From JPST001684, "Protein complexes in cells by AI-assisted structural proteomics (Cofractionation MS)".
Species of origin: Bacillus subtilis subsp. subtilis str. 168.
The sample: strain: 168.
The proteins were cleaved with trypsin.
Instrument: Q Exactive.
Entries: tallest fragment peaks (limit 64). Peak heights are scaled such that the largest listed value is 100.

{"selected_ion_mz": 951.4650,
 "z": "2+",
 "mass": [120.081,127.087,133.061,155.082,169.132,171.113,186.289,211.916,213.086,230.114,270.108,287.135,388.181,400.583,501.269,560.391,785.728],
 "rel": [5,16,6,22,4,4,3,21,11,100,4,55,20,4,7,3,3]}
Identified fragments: 133.061 [y1] | 230.114 [y2] | 287.135 [y3] | 388.181 [y4] | 501.269 [y5] | 171.113 [b2] | 213.086 [y2-NH3] | 270.108 [y3-NH3] | 127.087 [int(GP-CO)] | 155.082 [int(GP)] | 120.081 [imm(F)]
Proposed sequence: AVEQAELNGLNDFLTGPN
Assignment confidence: 90%
Monoisotopic mass: 1900.9167 Da
Error: -0.6 ppm
Bonds covered: 6 of 17
Protein's organism: Bacillus subtilis